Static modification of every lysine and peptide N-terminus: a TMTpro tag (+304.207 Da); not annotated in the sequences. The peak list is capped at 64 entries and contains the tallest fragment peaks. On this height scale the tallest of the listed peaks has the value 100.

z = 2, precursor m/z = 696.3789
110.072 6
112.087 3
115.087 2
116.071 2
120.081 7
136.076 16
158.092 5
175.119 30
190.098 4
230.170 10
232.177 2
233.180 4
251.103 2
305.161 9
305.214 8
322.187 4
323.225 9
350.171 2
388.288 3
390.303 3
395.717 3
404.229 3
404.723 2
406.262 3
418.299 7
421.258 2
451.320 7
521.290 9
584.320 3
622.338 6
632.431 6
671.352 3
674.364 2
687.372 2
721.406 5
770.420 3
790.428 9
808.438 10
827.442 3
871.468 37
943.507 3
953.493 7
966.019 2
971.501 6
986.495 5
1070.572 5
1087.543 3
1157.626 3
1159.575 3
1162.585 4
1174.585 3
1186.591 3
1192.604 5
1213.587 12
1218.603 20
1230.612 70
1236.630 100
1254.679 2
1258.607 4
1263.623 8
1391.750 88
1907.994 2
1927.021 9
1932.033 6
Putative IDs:
1) TDTVSYVFR, 0.99
Monoisotopic mass: 1390.7417 Da
Mass error: +1.1 ppm
Intensity explained: 47%
Bonds covered: 8 of 8
Protein's organism: Homo sapiens
Observed mass: 1390.743 Da
Order not fixed by the main ion series: none
Annotation: 1391.750: precursor, 871.468: y7, 175.119: y1, 136.076: immonium Y, 808.438: b5, 790.428: b5-H2O, 521.290: b2, 305.161: y2-NH3, 305.214: intact tag, 953.493: b6-H2O, 120.081: immonium F, 971.501: b6, 622.338: b3, 721.406: b4, 986.495: y8, 158.092: y1-NH3, 1070.572: b7, 322.187: y2, 406.262: b1, 671.352: y5, 770.420: y6, 112.087: immonium R-NH3, 584.320: y4, 943.507: a6, 404.229: y3-NH3, 687.372: precursor-H2O²⁺, 350.171: int. VSY, 421.258: y3

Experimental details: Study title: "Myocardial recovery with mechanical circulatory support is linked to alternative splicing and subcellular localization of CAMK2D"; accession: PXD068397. The sample was prepared from Homo sapiens. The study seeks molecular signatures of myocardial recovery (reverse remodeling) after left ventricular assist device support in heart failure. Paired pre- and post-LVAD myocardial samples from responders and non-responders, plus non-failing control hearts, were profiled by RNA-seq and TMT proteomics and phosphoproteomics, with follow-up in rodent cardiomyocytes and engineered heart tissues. Cleaved with trypsin. Acquired on Q Exactive HF-X. The peak lists were processed by MaxQuant, which moves fragments of known charge to their 1+ m/z.